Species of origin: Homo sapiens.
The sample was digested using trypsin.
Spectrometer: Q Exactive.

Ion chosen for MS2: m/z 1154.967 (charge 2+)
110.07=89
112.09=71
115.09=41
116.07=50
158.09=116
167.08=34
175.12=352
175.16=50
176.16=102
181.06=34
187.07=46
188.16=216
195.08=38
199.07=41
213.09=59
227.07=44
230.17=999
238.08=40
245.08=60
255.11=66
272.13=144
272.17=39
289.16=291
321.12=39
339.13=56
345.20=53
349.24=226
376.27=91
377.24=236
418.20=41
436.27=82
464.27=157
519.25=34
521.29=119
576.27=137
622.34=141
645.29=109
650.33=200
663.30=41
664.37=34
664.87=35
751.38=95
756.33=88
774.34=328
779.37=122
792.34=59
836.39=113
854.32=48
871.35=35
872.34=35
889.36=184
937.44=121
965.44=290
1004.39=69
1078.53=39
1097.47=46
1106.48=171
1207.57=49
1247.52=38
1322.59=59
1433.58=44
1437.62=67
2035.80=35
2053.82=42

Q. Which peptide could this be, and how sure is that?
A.
#1 [TMT6plex]-FSGEEGEIEDDES[Phospho]GTENR: almost certain

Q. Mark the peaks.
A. imm R-NH3 112.09, y1-NH3 158.09, y1 175.12, int GE 187.07, int ED-H2O 227.07, tag ion 230.17, int ED 245.08, y2-NH3 272.13, y2 289.16, a1 349.24, b1 377.24, y3 418.20, a2 436.27, b2 464.27, y4 519.25, b3 521.29, y5 576.27, a4 622.34, y6-H3PO4 645.29, b4 650.33, a5 751.38, y7-H3PO4 774.34, b5 779.37, b6 836.39, y8-H3PO4 889.36, a7 937.44, b7 965.44, y9-H3PO4 1004.39, b8 1078.53, b9 1207.57, b10 1322.59, b11 1437.62

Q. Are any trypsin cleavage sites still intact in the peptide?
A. No, none.

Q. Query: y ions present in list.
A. y1, y2, y3, y4 and y5.